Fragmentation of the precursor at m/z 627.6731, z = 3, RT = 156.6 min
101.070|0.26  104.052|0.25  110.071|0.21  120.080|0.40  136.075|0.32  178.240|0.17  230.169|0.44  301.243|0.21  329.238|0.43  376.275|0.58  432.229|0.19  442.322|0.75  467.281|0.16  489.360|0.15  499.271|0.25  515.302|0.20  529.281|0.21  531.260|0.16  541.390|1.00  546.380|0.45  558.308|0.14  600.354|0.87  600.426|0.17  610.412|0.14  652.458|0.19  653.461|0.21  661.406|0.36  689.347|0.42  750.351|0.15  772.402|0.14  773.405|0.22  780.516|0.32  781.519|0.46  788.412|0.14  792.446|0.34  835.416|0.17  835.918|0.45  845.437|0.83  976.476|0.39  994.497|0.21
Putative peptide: (tmt)-VDNMVGMLMDGLK(tmt)
Confidence in the match: 99%
Modified residues: a TMT 6/10/11-plex tag on the N-terminus and a TMT 6/10/11-plex tag on K13; Molecular formula: C75[13C]8H143N17[15N]2O23S3; Share of listed intensity explained: 39%; Bond coverage: 11 of 12; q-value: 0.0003; Source protein: SMB domain-containing protein (ENPP1, A0ABI7XJH3); Location: 396-408; Measured neutral mass: 1879.997 Da; Order not shown by the fragments: D2-N3
Labelled peaks:
104.052,M immonium
230.169,cleaved tag
301.243,a1
329.238,b1
376.275,y1
489.360,y2
546.380,y3
558.308,b3
661.406,y4
689.347,b4
788.412,b5
792.446,y5
845.437,b6
976.476,b7

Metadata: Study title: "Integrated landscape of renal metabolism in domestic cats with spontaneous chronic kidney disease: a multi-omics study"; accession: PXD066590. Species sampled: Felis catus. The proteins underwent trypsin digestion. What were the spectra measured on? Orbitrap Fusion Lumos.